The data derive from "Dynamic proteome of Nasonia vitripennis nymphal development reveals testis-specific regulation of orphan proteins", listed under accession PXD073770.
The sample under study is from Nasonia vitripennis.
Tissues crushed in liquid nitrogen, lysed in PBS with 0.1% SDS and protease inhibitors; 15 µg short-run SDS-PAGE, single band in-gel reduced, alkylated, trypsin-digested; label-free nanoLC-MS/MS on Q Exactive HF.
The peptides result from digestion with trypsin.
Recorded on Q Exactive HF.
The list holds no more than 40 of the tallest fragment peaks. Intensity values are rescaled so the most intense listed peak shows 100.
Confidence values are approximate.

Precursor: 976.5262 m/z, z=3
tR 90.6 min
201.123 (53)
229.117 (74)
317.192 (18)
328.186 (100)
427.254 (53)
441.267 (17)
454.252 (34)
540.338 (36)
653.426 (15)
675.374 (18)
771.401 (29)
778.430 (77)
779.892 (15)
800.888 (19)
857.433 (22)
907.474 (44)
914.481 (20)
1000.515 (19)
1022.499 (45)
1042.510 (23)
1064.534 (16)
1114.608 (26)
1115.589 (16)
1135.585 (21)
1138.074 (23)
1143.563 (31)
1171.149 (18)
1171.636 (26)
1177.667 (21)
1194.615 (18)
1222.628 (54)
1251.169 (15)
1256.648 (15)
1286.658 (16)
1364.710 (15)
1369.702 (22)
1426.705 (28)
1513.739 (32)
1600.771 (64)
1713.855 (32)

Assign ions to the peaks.
y(3) (317.192), y(4) (454.252), y(7) (778.430), y(8) (907.474), y(9) (1022.499), y(10) (1135.585), y(13) (1426.705), y(14) (1513.739), y(15) (1600.771), y(15) 2+ (800.888), y(16) (1713.855), y(16) 2+ (857.433), y(20) 2+ (1064.534), y(21) 2+ (1138.074), y(22) 2+ (1194.615), b(2) (229.117), b(3) (328.186), b(4) (427.254), b(5) (540.338), b(6) (653.426), a(2) (201.123)

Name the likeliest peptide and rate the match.
DLVVLLFETALLSSGFSLDEPQVHAAR
Certainty: 99%